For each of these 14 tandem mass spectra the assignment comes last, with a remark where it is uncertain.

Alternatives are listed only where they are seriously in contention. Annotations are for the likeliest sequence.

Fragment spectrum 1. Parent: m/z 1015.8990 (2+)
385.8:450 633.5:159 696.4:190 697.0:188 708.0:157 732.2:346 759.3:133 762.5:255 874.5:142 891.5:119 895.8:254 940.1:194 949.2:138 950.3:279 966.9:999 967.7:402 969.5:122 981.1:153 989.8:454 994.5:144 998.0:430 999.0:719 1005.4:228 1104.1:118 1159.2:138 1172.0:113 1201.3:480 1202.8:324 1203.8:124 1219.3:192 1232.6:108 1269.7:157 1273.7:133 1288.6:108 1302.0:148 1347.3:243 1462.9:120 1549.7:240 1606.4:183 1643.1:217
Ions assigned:
966.9: p-H3PO4++
1201.3: y10+
732.2: b8-H3PO4+ or y13++
762.5: y6+
1549.7: y14+
1005.4: y8+
633.5: y5+
1269.7: b12+
874.5: y7-NH3+ or y16-H3PO4++
1462.9: y13+
891.5: y7+
1288.6: y11+
Peptide matches: {"ANS[Phospho]ESSSSPVNEEENSQR": "very weak, 35%", "ANSESS[Phospho]SSPVNEEENSQR": "very weak, 25%", "ANSESSS[Phospho]SPVNEEENSQR": "very weak, 20%", "ANSESSSS[Phospho]PVNEEENSQR": "very weak, 10%"}
The site of the modification is ambiguous.

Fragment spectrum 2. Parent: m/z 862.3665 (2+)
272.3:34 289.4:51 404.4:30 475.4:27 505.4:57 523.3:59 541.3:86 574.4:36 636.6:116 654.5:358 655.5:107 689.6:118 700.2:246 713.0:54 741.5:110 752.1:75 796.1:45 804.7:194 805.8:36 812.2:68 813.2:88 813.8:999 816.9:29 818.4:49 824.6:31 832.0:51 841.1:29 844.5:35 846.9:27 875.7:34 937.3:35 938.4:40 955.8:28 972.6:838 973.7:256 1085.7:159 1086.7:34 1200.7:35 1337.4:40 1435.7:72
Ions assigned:
813.8: p-H3PO4++
972.6: y9+
654.5: b7-H3PO4+
973.7: y9+ isotope
700.2: y13++
1085.7: y10+
689.6: y6+
741.5: y14-H3PO4++
655.5: b7-H3PO4+ isotope
541.3: b6-H3PO4+
1435.7: b14+
289.4: y2+
818.4: y7+
574.4: y5+
1200.7: y11+
272.3: y2-NH3+
1086.7: y10+ isotope
875.7: y8+
404.4: y3+
475.4: y4+
Peptide matches: {"GST[Phospho]PTDLPGEDVADNR": "strong, 85%", "GS[Phospho]TPTDLPGEDVADNR": "very weak, 10%"}
The site of the modification is ambiguous.

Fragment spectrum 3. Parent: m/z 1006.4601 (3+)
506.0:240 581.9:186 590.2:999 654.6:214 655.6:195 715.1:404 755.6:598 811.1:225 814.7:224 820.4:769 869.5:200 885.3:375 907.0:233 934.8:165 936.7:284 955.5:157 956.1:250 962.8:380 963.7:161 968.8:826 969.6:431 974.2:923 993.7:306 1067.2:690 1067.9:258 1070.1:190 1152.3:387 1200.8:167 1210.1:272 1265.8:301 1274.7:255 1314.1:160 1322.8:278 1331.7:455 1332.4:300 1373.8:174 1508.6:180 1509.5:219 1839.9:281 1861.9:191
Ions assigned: no assignments
Peptide matches: no reliable match

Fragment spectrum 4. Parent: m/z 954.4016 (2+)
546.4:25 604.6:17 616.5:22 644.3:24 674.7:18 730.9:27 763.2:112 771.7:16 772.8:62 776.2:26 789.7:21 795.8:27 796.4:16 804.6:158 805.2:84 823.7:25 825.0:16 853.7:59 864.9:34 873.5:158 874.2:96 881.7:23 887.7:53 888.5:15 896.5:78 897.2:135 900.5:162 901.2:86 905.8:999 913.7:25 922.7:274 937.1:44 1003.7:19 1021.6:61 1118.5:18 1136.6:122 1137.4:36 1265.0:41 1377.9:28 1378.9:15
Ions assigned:
905.8: p-H3PO4++
804.6: y14-H3PO4++
1136.6: y10+
763.2: y13++
772.8: b6+
1021.6: y9+
853.7: y14++
887.7: b7+
1265.0: y11+
1137.4: y10+ isotope
1377.9: y12+
776.2: b14-H3PO4++
546.4: b5-H3PO4+
881.7: b15++
616.5: a5+
789.7: b7-H3PO4+
1003.7: y9-H2O+
674.7: b6-H3PO4+
604.6: y5+
1378.9: y12+ isotope
888.5: b7+ isotope
Peptide matches: {"SDT[Phospho]M[Oxidation]IKDSSNESQEIK": "strong, 85%", "S[Phospho]DTM[Oxidation]IKDSSNESQEIK": "very weak, 15%"}
The site of the modification is ambiguous.

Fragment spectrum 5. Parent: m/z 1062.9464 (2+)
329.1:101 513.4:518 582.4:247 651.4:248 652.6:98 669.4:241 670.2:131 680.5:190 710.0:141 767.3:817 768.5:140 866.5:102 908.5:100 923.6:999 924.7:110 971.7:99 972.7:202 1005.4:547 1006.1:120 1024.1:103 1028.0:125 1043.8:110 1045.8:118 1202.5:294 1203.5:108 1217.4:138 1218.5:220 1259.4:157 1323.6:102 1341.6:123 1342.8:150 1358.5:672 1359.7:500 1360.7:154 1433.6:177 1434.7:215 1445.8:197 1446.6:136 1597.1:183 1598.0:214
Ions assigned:
923.6: y9+
767.3: y7+
1358.5: b12+
513.4: y5+
1359.7: b12+ isotope
1202.5: b10+
582.4: y6-H3PO4+
669.4: y7-H3PO4+
1445.8: b13+
680.5: y6+
1433.6: y13+
1259.4: b11+
1217.4: y11+
1341.6: b12-NH3+
924.7: y9+ isotope
1203.5: b10+ isotope
866.5: y8+
329.1: y3+
908.5: b8+
Peptide matches: {"NADDIYSEFFGVSS[Phospho]PSGPR": "strong, 95%"}

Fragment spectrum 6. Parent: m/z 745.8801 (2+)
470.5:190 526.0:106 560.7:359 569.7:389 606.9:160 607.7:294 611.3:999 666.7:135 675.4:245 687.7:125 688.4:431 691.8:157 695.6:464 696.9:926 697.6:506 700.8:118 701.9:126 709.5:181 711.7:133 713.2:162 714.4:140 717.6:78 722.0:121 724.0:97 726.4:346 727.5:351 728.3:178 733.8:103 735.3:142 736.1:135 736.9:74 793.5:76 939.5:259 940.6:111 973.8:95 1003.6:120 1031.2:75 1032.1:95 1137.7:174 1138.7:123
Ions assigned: no assignments
Peptide matches: none found

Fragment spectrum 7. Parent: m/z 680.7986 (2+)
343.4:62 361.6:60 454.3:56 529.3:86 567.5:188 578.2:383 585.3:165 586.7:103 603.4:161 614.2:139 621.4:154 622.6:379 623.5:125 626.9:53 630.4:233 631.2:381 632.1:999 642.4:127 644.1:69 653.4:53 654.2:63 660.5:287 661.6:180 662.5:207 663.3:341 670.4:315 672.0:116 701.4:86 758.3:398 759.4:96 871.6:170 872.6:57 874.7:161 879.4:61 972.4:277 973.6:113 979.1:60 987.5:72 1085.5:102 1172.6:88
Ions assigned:
632.1: p-H3PO4++
758.3: y6+
972.4: y8+
630.4: y11++
585.3: b6-H2O+
603.4: b6+
621.4: y11-H2O++
642.4: b7-H2O+
672.0: p-H2O++
973.6: y8+ isotope
1085.5: y9+ or b10+
759.4: y6+ isotope
1172.6: y10+
701.4: y5+
Peptide matches: {"TSSLTLGS[Phospho]EEEK": "very strong, 99%"}

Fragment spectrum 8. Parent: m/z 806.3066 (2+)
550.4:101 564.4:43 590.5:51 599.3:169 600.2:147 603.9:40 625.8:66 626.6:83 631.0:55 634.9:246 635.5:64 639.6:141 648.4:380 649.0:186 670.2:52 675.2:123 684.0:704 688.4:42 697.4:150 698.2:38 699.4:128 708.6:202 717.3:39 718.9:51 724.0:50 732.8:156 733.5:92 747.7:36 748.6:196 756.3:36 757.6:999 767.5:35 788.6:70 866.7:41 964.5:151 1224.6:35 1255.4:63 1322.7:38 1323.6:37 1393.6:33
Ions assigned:
757.6: p-H3PO4++
684.0: b13-H3PO4++
648.4: b12-H3PO4++
732.8: b13++
964.5: b9-H3PO4+
697.4: b12++
699.4: y12++
550.4: y5+
1255.4: y10+
717.3: y6+
767.5: b7+
1224.6: b11-H3PO4+
1393.6: b12+
Peptide matches: {"VDAASRS[Phospho]QS[Phospho]PYAAE": "moderate, 70%", "VDAAS[Phospho]RSQS[Phospho]PYAAE": "very weak, 25%"}
The site of the modification is ambiguous.

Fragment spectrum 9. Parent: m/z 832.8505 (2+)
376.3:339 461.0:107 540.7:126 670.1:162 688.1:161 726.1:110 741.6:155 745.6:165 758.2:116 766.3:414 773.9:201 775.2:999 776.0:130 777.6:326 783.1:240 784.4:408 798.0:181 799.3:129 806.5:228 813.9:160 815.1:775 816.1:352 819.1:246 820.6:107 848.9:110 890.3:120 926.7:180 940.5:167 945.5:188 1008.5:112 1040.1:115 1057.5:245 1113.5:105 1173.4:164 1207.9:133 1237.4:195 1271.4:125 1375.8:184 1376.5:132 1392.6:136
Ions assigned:
775.2: b8+
376.3: y3+
688.1: b7+ or y12-H2O++
1392.6: y12+ or b14-H3PO4+
1376.5: b13+
1271.4: b12-H2O+
890.3: y7+
758.2: b8-NH3+
1008.5: y9-H3PO4+
Peptide matches: {"ASNANTESS[Phospho]SFISNR": "weak, 50%", "ASNANTESSS[Phospho]FISNR": "weak, 45%"}
The site of the modification is ambiguous.

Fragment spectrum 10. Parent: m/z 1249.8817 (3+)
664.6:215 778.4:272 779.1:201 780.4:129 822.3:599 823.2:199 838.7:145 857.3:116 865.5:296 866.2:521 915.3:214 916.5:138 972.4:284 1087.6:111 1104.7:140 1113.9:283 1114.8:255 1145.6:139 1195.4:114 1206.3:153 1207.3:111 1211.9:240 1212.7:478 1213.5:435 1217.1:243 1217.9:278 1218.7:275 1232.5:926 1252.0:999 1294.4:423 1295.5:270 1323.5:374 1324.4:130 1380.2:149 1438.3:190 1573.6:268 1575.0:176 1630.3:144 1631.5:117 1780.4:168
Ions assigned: no assignments
Peptide matches: no confident match

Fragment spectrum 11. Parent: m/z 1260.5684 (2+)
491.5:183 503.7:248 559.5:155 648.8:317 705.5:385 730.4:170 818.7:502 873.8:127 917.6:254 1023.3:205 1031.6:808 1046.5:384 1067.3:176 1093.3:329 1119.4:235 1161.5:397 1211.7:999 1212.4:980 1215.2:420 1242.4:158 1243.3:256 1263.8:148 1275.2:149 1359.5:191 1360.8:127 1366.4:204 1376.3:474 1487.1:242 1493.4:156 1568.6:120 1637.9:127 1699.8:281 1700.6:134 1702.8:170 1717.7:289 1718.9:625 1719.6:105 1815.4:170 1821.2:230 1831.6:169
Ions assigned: no assignments
Peptide matches: unidentified

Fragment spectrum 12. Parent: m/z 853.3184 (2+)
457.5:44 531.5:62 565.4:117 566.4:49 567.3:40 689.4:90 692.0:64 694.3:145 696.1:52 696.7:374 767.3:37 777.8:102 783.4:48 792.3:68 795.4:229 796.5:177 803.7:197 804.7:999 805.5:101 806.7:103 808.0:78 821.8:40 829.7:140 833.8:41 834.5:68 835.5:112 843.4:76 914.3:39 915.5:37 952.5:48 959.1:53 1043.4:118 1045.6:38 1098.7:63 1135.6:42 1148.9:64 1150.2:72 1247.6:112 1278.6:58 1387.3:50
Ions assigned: no assignments
Peptide matches: no reliable match

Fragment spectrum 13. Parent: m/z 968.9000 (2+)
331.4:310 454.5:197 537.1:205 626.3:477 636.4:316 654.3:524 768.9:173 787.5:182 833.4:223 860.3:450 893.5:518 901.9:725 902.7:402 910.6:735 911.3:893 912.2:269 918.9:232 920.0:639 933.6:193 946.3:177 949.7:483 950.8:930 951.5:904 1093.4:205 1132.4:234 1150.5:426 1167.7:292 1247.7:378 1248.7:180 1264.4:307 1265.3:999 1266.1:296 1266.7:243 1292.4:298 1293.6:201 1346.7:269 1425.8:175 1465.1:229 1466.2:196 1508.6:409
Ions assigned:
1265.3: y11+
920.0: p-H3PO4++
654.3: b7-H2O+
626.3: y5+
1150.5: y10+
1508.6: b15-H3PO4+
331.4: y3+
1266.1: y11+ isotope
1167.7: y11-H3PO4+
1346.7: y12-H2O+
1266.7: y12-H3PO4+
1132.4: y10-H2O+
918.9: y17++
833.4: y15++
1093.4: y9+
454.5: b5-H2O+
787.5: b8+
1425.8: b14+
Peptide matches: {"TVAAETVN[Deamidated]GS[Phospho]SNVNT[Phospho]PSK": "weak, 45%", "TVAAETVN[Deamidated]GSS[Phospho]NVNT[Phospho]PSK": "very weak, 20%", "TVAAETVN[Deamidated]GS[Phospho]SNVNTPS[Phospho]K": "very weak, 20%", "TVAAETVN[Deamidated]GSS[Phospho]NVNTPS[Phospho]K": "very weak, 10%"}
The site of the modification is ambiguous.

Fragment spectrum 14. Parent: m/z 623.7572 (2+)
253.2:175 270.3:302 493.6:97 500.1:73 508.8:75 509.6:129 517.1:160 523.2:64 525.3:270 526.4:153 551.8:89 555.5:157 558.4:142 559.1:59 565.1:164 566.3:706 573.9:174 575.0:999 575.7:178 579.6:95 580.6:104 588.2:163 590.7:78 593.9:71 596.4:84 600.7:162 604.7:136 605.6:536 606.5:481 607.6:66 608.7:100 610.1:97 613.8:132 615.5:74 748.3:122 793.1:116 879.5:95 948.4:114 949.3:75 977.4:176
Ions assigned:
575.0: p-H3PO4++
270.3: b2+
525.3: y4+
977.4: y8+
253.2: b2-NH3+
555.5: b5+
558.4: b9++ or y9-H2O++
793.1: y6+
948.4: b8+
879.5: y8-H3PO4+
949.3: b8+ isotope
Peptide matches: {"IRPSTS[Phospho]PES[Phospho]L": "strong, 95%"}

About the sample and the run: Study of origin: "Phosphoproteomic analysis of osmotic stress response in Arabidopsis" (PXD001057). Taxon: Arabidopsis thaliana. The study identifies Arabidopsis proteins whose phosphorylation changes quickly after hyperosmotic stress (5 min of 0.3 M mannitol). Discovery runs used reciprocal 15N metabolic labeling, each run mixing a treated and a control sample. SCX fractions of the soluble fraction were TiO2-enriched and analysed on an LTQ Orbitrap; targeted SRM validation was done separately. Tandem mass spectra were obtained on LTQ Orbitrap. The fragment scans are low resolution (about ±0.5 m/z).